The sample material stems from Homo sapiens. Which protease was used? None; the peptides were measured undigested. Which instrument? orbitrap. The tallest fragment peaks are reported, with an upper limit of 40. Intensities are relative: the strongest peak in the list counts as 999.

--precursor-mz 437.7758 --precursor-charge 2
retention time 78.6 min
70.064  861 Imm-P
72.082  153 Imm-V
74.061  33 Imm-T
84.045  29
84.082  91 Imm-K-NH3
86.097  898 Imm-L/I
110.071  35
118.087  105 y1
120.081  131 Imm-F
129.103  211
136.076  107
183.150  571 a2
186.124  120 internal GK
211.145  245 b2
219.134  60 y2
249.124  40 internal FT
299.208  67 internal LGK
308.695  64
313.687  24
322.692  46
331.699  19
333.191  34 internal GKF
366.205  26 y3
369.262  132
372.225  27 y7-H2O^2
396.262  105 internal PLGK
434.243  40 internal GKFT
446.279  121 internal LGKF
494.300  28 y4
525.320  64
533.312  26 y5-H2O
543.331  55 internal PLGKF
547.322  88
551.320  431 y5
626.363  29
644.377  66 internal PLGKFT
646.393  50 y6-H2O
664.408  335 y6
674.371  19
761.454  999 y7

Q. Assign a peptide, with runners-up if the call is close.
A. LPLGKFTV
Confidence: very strong, 99%

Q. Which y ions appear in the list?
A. y1, y2, y3, y4, y5, y6 and y7.

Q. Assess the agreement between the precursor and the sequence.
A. Theory gives m/z 437.7735; the error is then +5.3 ppm.

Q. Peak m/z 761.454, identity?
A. The ion at m/z 761.454 is y7, corresponding to the last 7 residues (PLGKFTV), charge 1+.

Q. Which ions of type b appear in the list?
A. b2.